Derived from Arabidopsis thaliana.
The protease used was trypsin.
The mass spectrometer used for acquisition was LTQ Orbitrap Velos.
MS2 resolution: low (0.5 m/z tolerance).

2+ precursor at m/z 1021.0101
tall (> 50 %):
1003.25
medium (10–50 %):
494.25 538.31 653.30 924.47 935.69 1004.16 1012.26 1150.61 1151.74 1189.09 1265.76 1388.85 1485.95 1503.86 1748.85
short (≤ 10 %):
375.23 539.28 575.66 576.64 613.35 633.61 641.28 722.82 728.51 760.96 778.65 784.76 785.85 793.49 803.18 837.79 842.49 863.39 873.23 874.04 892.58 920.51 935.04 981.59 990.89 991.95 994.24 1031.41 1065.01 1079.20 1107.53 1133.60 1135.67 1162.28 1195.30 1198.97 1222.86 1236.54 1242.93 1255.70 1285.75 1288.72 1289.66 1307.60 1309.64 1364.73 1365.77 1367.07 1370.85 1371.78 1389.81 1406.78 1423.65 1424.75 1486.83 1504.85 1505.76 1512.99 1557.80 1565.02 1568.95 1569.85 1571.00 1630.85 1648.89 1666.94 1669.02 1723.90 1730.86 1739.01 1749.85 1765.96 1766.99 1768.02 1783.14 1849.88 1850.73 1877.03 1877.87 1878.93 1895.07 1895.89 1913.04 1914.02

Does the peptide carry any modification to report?
Yes. The peptide carries the following: acetylation on the N-terminus.

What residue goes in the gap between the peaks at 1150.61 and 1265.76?
The spacing comes out at 115.15. That corresponds to aspartate (D), residue mass 115.03.

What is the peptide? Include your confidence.
(ac)-ESTLGFVDLLRDDYVEK
Estimated probability: 90%

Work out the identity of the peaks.
375.23: y3 | 538.31: y4 | 539.28: y4 isotope | 653.30: y5 | 863.39: a8 | 924.47: y7 | 935.69: y16^2+ | 1012.26: prec-18^2+ | 1133.60: y9-17 | 1150.61: y9 | 1151.74: y9 isotope | 1255.70: b11-18 | 1265.76: y10 | 1364.73: y11 | 1370.85: b12-18 | 1371.78: b12-17 | 1388.85: b12 | 1389.81: b12 isotope | 1503.86: b13 | 1504.85: b13 isotope | 1568.95: y13 | 1569.85: y13 isotope | 1648.89: b14-18 | 1666.94: b14 | 1748.85: b15-17 | 1749.85: b15-17 isotope | 1765.96: b15 | 1766.99: b15 isotope | 1877.03: b16-18 | 1895.07: b16 | 1895.89: b16 isotope

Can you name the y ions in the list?
y3, y4, y5, y7, y9, y10, y11, y13 and y16.

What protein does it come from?
Ribulose bisphosphate carboxylase large chain (rbcL, O03042), residues 340 to 356.

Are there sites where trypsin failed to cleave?
Yes, 1: after R11.

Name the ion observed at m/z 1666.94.
That's b14 at m/z 1666.94, in other words the first 14 residues (ESTLGFVDLLRDDY), charge 1+.